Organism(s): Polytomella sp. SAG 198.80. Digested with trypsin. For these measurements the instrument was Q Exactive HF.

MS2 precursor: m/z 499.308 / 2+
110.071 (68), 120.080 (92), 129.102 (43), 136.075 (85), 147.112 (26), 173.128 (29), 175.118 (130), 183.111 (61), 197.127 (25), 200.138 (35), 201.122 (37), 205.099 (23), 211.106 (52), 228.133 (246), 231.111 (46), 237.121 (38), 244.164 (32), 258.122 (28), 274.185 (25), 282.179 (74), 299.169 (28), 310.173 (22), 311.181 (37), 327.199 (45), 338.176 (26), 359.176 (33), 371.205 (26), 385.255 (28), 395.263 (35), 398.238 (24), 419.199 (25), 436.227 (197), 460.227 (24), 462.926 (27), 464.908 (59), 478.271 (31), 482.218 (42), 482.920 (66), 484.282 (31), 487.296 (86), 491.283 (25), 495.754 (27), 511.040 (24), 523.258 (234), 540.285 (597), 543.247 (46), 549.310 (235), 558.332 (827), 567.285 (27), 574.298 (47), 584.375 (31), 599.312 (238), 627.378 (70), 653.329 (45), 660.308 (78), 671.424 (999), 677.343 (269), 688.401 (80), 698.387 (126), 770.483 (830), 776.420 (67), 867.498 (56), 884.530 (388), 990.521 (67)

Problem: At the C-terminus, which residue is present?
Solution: The residue is arginine (R).

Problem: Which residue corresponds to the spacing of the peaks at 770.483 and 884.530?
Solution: It works out to 114.047, which fits asparagine (N) (residue mass 114.043).

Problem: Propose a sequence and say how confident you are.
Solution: LNVLANVVR, 99%

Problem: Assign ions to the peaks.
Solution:
770.483	y7+
558.332	y5+
884.530	y8+
228.133	b2+
175.118	y1+
487.296	y4+
867.498	y8-NH3+
211.106	b2-NH3+
327.199	b3+
200.138	a2+
299.169	internal-LAN
274.185	y2+
398.238	internal-NVLA
310.173	b3-NH3+

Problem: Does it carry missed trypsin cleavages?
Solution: Zero missed sites.

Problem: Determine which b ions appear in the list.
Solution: b2 and b3.

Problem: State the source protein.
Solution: 2-oxoglutarate dehydrogenase, mitochondrial (PPAR00522_LOCUS21743, A0A7S0YTI5, Polytomella parva), residues 298 to 306.

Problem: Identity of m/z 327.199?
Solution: m/z 327.199 is assigned as b3+, that is, the first 3 residues (LNV), charge 1+.